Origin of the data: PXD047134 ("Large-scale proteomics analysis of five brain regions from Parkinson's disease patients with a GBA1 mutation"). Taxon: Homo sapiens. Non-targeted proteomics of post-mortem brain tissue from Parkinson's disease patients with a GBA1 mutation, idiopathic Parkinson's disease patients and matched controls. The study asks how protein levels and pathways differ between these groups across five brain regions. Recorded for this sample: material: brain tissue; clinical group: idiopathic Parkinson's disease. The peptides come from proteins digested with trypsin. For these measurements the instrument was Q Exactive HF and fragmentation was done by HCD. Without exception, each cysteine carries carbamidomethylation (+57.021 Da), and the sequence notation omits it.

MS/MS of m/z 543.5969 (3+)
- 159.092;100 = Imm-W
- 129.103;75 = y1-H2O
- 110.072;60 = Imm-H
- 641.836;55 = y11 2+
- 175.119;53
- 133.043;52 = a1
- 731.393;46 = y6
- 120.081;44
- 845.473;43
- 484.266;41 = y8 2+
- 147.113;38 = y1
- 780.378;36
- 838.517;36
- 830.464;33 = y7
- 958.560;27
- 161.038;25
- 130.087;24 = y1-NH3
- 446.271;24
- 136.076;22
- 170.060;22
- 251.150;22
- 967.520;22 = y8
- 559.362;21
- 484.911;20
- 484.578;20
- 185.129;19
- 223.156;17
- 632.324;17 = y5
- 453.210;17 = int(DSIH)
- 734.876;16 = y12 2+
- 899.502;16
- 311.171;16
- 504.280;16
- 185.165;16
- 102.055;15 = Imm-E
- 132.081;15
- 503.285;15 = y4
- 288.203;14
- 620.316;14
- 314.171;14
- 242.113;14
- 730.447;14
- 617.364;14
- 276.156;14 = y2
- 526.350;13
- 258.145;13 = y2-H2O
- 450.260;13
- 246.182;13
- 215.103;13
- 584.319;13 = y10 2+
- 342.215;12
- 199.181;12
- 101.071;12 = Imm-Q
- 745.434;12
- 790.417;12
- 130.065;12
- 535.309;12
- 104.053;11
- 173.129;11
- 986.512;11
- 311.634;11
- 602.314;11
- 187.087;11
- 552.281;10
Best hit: CWDSIHVVEVQEK (prob. 99%)
Modifications: only the fixed ones | Precursor error: +1.5 ppm | Intensity explained: 45% | Cleavages seen: 10 of 12 | Taxon: Homo sapiens | Neutral mass: 1627.769 Da | Cleavage: one end was not made by the enzyme | Order not fixed by the main ion series: S4-I5, V10-Q11